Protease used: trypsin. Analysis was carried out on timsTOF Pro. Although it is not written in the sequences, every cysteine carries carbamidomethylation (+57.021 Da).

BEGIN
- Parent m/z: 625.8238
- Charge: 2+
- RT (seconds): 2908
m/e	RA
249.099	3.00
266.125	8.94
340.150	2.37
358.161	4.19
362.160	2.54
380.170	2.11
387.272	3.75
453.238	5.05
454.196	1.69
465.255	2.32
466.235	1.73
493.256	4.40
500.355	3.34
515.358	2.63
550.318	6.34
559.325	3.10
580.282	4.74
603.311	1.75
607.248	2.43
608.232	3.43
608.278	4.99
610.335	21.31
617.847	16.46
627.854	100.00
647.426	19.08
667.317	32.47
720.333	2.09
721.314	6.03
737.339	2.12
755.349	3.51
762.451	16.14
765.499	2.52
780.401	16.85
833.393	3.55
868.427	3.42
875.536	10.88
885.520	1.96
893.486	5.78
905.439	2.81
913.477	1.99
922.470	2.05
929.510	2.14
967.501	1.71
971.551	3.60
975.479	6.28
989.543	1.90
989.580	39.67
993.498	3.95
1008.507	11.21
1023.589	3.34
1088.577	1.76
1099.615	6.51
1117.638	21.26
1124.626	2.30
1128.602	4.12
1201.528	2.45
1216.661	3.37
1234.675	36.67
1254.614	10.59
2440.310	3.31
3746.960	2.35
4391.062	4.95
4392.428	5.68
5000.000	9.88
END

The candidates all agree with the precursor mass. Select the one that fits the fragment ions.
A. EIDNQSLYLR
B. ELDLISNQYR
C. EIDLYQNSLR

ELDLISNQYR, labeled B. Compare the matched b and y ions: 3 for A, 8 for B and 4 for C.

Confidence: very strong
Annotated peaks:
- b3-H2O+, 340.150
- b3+, 358.161
- b4-H2O+, 453.238
- y3+, 466.235
- y4+, 580.282
- y5+, 667.317
- y6+, 780.401
- y7+, 893.486
- b8+, 913.477
- y8+, 1008.507